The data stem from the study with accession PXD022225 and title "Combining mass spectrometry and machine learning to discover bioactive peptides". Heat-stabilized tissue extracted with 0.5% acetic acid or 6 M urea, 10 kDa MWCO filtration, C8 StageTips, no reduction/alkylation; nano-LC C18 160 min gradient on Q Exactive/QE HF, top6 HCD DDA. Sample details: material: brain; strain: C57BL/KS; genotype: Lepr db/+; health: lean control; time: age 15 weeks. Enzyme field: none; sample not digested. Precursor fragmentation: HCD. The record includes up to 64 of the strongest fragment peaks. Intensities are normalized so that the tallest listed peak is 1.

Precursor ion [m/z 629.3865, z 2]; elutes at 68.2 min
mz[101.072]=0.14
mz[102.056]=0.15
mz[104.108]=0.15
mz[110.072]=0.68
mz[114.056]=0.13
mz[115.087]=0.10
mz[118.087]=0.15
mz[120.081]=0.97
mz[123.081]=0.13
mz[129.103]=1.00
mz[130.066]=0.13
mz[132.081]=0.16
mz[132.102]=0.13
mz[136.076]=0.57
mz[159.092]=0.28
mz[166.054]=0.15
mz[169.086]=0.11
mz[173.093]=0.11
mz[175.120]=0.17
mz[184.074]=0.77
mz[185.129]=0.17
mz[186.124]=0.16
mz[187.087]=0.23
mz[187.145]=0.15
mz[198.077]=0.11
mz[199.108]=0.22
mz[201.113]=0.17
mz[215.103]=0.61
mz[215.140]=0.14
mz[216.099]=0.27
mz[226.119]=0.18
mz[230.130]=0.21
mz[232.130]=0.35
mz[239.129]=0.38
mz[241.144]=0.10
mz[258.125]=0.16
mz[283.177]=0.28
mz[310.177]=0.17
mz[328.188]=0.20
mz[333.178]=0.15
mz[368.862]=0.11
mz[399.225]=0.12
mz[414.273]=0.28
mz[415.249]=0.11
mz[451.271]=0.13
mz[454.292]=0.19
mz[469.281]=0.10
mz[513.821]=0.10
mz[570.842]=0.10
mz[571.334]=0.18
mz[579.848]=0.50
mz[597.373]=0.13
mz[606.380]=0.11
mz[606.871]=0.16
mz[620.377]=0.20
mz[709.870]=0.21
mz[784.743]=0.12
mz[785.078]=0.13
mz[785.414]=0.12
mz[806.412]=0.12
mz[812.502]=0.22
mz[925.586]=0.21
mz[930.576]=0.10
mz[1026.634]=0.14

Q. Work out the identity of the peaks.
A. 215.10: b2+ | 232.13: y2+ | 812.50: b7+ | 925.59: b8+ | 328.19: b3+ | 620.38: prec-H2O++ | 454.29: b8-H2O++ | 310.18: b3-H2O+ | 118.09: y1+ | 333.18: y3+ | 1026.63: b9+ | 597.37: b5+ | 114.06: b1+ | 570.84: b10++ | 930.58: y8+ | 513.82: b9++

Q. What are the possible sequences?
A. (+42.01)-ATLLRSKLTNV
Match probability: 0.99

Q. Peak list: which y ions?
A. y1, y2, y3 and y8.

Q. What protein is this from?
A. Vesicular inhibitory amino acid transporter (Slc32a1, O35633), residues 2 to 12.